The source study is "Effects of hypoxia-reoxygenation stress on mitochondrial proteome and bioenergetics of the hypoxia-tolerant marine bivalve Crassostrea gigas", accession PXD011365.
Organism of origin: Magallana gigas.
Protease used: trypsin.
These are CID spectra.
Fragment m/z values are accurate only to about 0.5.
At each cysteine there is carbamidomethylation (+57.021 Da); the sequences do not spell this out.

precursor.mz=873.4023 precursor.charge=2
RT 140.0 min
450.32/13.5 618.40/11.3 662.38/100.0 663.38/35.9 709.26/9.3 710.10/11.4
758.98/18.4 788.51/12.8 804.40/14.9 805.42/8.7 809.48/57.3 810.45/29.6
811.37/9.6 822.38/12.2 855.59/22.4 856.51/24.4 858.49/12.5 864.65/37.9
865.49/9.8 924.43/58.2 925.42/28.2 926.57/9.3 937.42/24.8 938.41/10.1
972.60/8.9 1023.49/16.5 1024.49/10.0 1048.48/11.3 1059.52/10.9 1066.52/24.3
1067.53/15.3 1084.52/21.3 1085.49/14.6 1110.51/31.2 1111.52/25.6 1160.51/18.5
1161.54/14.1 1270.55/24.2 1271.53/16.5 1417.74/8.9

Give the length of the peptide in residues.
Residue count: 16.

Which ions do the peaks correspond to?
450.32 (y4); 662.38 (y6 +PD); 809.48 (y7 +F); 924.43 (y8 +D); 1023.49 (y9 +V); 1110.51 (y10 +S); 1270.55 (y11 +C); 1417.74 (y12 +F); 709.26 (y12^2); 788.51 (y14^2 +GT); 822.38 (b8); 937.42 (b9 +D); 1084.52 (b10 +F); 618.40 (b6-H2O); 804.40 (b8-H2O); 1066.52 (b10-H2O); 864.65 (precursor-H2O^2); 663.38 (y6 13C); 805.42 (b8-H2O 13C); 810.45 (y7 13C); 925.42 (y8 13C); 938.41 (b9 13C); 1024.49 (y9 13C); 1067.53 (b10-H2O 13C); 1085.49 (b10 13C); 1111.52 (y10 13C); 1271.53 (y11 13C)

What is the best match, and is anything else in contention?
GLGTFCSVDFPDGAFR
Certainty: 99%
Competing matches: none